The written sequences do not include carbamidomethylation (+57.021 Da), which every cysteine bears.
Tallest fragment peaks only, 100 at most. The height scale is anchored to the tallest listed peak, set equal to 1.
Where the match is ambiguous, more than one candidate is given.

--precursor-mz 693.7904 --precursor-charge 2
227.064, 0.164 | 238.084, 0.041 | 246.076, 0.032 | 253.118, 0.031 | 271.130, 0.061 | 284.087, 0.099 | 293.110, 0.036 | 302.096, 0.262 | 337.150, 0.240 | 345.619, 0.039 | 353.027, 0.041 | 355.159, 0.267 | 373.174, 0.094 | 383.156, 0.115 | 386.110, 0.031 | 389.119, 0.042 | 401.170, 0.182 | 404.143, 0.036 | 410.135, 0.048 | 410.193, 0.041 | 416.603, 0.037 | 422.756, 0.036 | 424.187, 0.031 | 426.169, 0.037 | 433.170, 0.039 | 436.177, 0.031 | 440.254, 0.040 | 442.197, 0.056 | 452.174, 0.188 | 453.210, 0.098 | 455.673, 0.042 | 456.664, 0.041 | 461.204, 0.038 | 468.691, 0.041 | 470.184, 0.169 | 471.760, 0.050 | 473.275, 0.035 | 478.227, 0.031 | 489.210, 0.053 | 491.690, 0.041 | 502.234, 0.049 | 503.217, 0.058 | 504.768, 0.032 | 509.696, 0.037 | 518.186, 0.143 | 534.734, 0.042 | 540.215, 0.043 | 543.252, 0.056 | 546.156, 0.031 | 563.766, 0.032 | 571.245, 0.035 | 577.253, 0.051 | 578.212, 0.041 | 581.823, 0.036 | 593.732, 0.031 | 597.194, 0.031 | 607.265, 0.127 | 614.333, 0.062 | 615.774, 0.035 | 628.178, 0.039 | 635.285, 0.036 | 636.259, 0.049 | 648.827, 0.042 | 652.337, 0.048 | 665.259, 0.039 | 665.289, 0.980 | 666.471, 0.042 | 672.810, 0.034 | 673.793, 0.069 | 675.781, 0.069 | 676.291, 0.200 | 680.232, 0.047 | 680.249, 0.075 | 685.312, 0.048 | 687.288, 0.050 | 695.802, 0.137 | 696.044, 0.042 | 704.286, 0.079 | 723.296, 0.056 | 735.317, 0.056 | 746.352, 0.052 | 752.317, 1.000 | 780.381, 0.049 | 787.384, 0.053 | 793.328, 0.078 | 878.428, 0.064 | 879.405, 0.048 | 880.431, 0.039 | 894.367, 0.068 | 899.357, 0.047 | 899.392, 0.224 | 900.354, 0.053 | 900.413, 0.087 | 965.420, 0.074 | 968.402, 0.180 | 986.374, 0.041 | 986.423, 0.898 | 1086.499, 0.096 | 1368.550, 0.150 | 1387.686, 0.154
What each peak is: 453.210 (y3), 665.289 (y5), 752.317 (y6), 899.392 (y7), 986.423 (y8), 543.252 (y9++), 302.096 (b3), 401.170 (b4), 436.177 (y3-NH3), 968.402 (y8-H2O), 534.734 (y9-NH3++), 227.064 (b2-H2O), 284.087 (b3-H2O), 383.156 (b4-H2O), 470.184 (b5-H2O), 704.286 (b7-H2O), 373.174 (a4)
Leading candidate: EDGVSFSPDYDR
Confidence: 99%
Mods: none
Theoretical neutral mass: 1385.5735 Da
Share of listed intensity explained: 48%
Bonds covered: 6 of 11
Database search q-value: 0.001
Peptide ends: one end was not made by the enzyme

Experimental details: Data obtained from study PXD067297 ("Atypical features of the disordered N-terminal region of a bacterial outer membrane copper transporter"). Species of origin: Caulobacter vibrioides NA1000. Conditions of this sample: strain: NA1000; medium: PYE. Digestion was done with trypsin. Acquired on timsTOF Pro.